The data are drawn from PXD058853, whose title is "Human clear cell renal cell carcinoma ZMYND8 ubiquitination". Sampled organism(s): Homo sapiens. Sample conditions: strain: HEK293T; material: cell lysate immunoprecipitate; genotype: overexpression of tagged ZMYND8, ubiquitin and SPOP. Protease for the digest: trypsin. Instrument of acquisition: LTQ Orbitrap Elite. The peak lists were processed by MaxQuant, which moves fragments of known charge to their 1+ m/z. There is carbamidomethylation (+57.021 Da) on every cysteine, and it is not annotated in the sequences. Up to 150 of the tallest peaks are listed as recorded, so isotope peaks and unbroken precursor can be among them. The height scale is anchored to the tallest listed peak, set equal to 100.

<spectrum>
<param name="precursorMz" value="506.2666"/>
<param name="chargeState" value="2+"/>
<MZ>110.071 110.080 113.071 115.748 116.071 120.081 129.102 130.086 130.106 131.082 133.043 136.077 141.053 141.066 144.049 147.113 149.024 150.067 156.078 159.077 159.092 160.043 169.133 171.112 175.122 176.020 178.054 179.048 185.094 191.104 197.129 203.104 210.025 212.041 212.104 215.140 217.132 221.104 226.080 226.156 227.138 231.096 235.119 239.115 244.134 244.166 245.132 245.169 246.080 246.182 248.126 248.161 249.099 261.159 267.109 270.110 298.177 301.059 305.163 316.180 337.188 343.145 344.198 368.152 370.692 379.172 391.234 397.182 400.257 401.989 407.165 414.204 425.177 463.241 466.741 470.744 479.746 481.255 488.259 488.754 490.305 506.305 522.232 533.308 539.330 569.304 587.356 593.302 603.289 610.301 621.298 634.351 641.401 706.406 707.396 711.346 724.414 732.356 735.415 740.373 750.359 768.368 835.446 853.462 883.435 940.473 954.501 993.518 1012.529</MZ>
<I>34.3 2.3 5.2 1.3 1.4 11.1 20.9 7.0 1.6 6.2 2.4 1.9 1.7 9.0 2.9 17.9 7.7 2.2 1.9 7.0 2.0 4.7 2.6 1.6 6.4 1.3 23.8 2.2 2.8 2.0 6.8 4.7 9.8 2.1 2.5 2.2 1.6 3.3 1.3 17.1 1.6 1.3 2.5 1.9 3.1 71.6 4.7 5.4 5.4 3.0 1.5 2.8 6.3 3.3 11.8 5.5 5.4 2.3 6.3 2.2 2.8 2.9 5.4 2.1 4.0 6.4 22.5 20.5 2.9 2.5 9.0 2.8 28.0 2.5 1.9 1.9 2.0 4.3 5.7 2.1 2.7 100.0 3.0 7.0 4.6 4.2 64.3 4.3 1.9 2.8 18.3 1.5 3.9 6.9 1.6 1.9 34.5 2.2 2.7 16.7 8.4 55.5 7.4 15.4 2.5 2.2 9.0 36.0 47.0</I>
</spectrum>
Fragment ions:
ion	m/z
imm. H	110.071
imm. F	120.081
y(1)-18	129.102
y(1)-17	130.086
y(1)-18 iso1	130.106
a(2)	131.082
b(2)-18	141.066
y(1)	147.113
b(2)	159.077
int(PV-28)	169.133
int(PV)	197.129
int(TE-28)	203.104
y(2)-18	226.156
y(2)-17	227.138
int(TE)	231.096
int(HP)	235.119
int(EH-28)	239.115
y(2)	244.166
y(2) iso1	245.169
int(EH-18)	249.099
int(EH)	267.109
b(3)-18	270.110
int(PVF)	344.198
y(3)	391.234
a(4)	397.182
b(4)-18	407.165
b(4)	425.177
int(HPVF)	481.255
y(4)	490.305
b(5)	522.232
y(5)	587.356
a(6)	593.302
b(6)-18	603.289
b(6)	621.298
y(6)-17	707.396
y(6)	724.414
a(7)	740.373
b(7)-18	750.359
b(7)	768.368
y(7)-18	835.446
y(7)	853.462
y(8)	954.501
Proposed peptide: GTEHPVFPK
Confidence: secure
Other possibilities: none close
Molecular formula: C47H70N12O13
Monoisotopic mass: 1010.5185 Da
Precursor error: +0.1 ppm
Matched intensity: 59%
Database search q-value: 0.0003
Organism: Homo sapiens
Observed mass: 1010.519 Da